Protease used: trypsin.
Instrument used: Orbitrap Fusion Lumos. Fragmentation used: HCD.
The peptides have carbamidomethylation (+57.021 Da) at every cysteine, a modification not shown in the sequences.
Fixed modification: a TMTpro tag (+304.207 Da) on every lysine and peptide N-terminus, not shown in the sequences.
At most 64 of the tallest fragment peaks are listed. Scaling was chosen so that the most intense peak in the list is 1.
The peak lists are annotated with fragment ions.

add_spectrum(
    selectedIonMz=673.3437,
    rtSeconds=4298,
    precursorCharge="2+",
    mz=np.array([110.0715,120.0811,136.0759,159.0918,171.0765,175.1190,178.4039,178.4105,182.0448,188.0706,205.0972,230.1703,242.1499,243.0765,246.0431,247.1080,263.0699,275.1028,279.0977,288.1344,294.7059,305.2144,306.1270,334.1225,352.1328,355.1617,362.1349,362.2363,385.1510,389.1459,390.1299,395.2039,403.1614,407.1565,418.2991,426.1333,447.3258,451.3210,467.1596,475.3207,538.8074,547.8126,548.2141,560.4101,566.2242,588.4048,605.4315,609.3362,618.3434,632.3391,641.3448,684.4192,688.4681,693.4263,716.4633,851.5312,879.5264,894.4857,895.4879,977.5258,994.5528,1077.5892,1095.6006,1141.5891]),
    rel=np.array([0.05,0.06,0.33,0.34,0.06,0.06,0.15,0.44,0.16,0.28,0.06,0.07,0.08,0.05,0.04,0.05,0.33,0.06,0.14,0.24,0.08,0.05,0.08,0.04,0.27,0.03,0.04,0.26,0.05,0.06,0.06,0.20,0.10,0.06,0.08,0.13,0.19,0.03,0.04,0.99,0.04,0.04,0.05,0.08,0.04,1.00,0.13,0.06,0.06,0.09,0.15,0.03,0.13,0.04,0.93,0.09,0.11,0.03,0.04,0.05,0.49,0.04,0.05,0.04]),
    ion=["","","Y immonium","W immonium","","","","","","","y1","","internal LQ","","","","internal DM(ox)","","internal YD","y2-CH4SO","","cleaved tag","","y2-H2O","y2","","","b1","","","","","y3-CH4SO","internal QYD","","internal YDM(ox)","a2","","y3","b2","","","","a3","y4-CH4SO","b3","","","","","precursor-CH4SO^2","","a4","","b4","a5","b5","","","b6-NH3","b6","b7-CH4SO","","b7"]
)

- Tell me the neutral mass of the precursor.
  1344.673 Da; that is (m/z − 1.00728) times 2.

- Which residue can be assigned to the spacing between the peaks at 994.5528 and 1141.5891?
  The spacing of 147.0363 matches methionine (M) with oxidation, whose residue mass is 147.0354.

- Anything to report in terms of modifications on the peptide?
  Yes, oxidation on M7.

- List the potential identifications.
  - GILQYDM(ox)W (99%)

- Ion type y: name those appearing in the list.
  y1, y2 and y3.

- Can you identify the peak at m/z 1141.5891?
  The peak at m/z 1141.5891 belongs to b7, i.e. the first 7 residues (GILQYDM), charge 1+.